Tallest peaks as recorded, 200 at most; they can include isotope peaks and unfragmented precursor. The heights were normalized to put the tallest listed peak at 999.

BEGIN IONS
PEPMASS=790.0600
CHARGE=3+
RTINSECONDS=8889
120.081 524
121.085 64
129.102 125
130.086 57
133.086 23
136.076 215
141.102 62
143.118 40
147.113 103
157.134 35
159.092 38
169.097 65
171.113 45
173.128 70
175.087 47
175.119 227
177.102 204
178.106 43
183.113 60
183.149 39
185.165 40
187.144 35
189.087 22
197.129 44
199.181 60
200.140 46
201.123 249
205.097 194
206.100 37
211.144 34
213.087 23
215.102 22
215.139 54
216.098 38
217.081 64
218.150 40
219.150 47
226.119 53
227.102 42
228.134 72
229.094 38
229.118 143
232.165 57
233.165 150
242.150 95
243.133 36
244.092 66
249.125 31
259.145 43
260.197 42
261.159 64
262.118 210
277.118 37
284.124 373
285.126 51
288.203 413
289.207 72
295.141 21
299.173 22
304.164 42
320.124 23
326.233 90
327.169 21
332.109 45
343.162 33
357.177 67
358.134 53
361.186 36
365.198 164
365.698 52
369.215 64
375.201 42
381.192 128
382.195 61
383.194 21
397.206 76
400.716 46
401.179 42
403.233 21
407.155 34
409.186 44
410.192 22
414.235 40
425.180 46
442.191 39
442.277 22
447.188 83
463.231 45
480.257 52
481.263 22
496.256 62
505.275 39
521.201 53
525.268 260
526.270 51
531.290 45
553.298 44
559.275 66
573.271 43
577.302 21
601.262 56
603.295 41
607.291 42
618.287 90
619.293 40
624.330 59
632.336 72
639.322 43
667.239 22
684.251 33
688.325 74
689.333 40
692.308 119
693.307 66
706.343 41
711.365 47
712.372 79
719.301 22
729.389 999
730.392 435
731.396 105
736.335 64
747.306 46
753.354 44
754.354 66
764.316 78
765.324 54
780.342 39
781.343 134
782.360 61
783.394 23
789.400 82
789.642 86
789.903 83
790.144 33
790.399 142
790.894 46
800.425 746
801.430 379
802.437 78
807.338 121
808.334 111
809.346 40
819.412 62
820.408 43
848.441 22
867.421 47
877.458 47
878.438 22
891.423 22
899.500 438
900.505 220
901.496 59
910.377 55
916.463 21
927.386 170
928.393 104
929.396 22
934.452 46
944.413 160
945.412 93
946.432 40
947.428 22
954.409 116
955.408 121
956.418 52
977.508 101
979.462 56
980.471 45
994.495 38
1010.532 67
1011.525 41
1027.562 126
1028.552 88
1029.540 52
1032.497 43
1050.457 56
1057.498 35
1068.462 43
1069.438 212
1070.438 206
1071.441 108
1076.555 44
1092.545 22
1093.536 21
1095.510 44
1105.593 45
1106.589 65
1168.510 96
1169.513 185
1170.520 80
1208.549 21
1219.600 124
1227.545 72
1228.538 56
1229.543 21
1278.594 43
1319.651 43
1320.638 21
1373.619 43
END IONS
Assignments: 120.081 -> Imm-F | 121.085 -> Imm-F 13C | 136.076 -> Imm-Y | 141.102 -> int. PA-CO | 143.118 -> int. VA-CO | 169.097 -> int. PA | 171.113 -> int. VA | 175.119 -> y1 | 200.140 -> int. IN-CO | 201.123 -> int. DL-CO | 216.098 -> int. NE-CO | 228.134 -> int. IN | 229.094 -> int. NN | 229.118 -> int. DL | 233.165 -> a2 | 242.150 -> int. LQ | 244.092 -> int. NE | 261.159 -> b2 | 284.124 -> int. PAD | 285.126 -> int. PAD 13C | 288.203 -> y2 | 289.207 -> y2 13C | 299.173 -> int. QVA | 327.169 -> int. PTQ | 357.177 -> int. DLQ | 358.134 -> int. NNE | 365.198 -> y6++ | 365.698 -> y6++ 13C | 369.215 -> int. VAPT | 375.201 -> b3 | 397.206 -> int. PADL | 400.716 -> y7++ | 403.233 -> y3 | 407.155 -> int. NEY | 442.191 -> int. PTQD | 447.188 -> int. YPAD | 505.275 -> y9-H2O++ | 521.201 -> int. NNEY | 525.268 -> int. PADLQ | 526.270 -> int. PADLQ 13C | 531.290 -> y4 | 601.262 -> b5-NH3 | 618.287 -> b5 | 619.293 -> b5 13C | 632.336 -> y5 | 729.389 -> y6 | 730.392 -> y6 13C | 731.396 -> y6 13C2 | 783.394 -> y7-NH3 | 800.425 -> y7 | 801.430 -> y7 13C | 802.437 -> y7 13C2 | 899.500 -> y8 | 900.505 -> y8 13C | 927.386 -> b7-NH3 | 928.393 -> b7-NH3 13C | 929.396 -> b7-NH3 13C2 | 944.413 -> b7 | 945.412 -> b7 13C | 1010.532 -> y9-NH3 | 1027.562 -> y9
Ranked matches: {"FINNEYYPADLQVAPTQDLR via the M+1 peak": "probable"}
Modified residues: none; Protein match: Small subunit processome component 20 homolog (UTP20, O75691); Residues: 849-868; Organism: Homo sapiens; Precursor neutral mass: 2367.158 Da (M+1 peak); Residues whose order the peaks leave open: F1-I2, N4-E5, P8-L11

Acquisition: Species sampled: Homo sapiens. Sample conditions: run type: fraction series; strain: HEK293; material: cells; dose: 250 µg peptide; fraction: 01. The protease here was trypsin. The peptide ions were fragmented by HCD.